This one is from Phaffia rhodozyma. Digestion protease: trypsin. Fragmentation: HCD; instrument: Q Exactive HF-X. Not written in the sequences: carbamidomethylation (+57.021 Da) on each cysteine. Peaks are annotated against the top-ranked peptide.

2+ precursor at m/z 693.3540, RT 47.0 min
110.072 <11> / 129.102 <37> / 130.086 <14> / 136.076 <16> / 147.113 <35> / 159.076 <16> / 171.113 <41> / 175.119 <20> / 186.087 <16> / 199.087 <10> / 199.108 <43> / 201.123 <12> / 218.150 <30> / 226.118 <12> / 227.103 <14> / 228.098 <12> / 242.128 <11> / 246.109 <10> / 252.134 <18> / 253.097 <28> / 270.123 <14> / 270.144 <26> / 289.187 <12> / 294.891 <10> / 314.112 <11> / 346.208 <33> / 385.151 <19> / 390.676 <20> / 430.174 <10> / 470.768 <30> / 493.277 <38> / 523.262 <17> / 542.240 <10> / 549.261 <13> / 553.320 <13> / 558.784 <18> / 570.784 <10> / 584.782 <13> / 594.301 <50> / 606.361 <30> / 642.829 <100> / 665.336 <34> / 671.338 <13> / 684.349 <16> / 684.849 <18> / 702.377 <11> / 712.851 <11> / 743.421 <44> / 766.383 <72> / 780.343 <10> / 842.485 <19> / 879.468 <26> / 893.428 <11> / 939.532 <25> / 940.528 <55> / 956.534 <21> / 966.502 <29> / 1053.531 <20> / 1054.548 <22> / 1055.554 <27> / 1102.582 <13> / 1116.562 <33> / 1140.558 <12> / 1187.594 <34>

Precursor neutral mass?
Neutral mass = 2 × (m/z − 1.00728) = 1384.693 Da.

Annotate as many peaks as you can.
110.072 [immonium H] | 129.102 [y1-H2O] | 130.086 [y1-NH3] | 147.113 [y1] | 171.113 [a2] | 199.108 [b2] | 201.123 [y2-NH3] | 218.150 [y2] | 252.134 [b3-H2O] | 270.144 [b3] | 289.187 [y3] | 346.208 [y4] | 390.676 [b7^2] | 430.174 [b4] | 493.277 [y5] | 542.240 [int. PACNV] | 549.261 [b10^2] | 558.784 [y10^2] | 584.782 [b11^2] | 594.301 [y11^2] | 606.361 [y6] | 642.829 [y12^2] | 684.349 [parent-H2O^2] | 684.849 [parent-H2O^2 M+1] | 743.421 [y7] | 780.343 [b7] | 842.485 [y8] | 893.428 [b8] | 956.534 [y9] | 1116.562 [y10] | 1187.594 [y11]

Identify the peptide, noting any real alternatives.
TPACNVHLFGAAK
Reliability: 99%
Likely co-fragmented peptide: TGSSSSLTAASFGGR (2+), giving 159.076 [b2] | 175.119 [y1] | 246.109 [b3] | 523.262 [y5] | 665.336 [y7] | 766.383 [y8] | 879.468 [y9] | 966.502 [y10] | 1053.531 [y11] | 1140.558 [y12]